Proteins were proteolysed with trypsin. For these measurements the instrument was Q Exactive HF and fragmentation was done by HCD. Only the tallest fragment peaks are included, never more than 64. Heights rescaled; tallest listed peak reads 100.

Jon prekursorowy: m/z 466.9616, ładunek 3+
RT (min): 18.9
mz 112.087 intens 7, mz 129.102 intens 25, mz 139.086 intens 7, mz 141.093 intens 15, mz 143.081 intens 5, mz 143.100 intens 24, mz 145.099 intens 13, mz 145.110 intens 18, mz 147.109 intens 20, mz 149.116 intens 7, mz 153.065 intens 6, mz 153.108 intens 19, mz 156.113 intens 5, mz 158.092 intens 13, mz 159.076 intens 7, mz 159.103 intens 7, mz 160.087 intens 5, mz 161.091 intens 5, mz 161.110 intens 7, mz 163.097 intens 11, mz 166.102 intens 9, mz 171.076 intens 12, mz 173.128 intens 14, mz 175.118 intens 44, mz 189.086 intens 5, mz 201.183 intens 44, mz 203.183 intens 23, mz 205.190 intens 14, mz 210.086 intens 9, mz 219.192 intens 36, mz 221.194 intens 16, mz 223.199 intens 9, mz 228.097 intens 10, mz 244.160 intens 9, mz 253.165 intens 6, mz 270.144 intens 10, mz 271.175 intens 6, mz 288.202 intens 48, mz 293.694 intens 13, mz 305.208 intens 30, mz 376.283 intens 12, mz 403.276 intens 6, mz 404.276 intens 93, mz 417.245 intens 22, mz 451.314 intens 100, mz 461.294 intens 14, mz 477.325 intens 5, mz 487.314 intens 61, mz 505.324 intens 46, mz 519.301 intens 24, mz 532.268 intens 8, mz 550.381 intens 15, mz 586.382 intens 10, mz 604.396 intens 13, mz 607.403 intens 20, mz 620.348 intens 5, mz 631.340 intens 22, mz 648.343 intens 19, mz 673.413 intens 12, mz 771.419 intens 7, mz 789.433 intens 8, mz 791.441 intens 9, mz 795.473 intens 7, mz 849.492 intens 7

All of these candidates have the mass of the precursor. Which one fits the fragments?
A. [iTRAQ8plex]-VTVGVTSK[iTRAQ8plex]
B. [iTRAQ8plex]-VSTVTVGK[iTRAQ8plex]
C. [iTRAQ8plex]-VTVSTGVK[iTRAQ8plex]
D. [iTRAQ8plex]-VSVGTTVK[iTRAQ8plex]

Answer C: [iTRAQ8plex]-VTVSTGVK[iTRAQ8plex].

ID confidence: 99%
Explained peaks:
m/z 451.314: y1
m/z 550.381: y2
m/z 607.403: y3
m/z 795.473: y5
m/z 404.276: b1
m/z 505.324: b2
m/z 604.396: b3
m/z 849.492: b6
m/z 487.314: b2-H2O
m/z 586.382: b3-H2O
m/z 673.413: b4-H2O
m/z 376.283: a1
m/z 477.325: a2
m/z 305.208: intact tag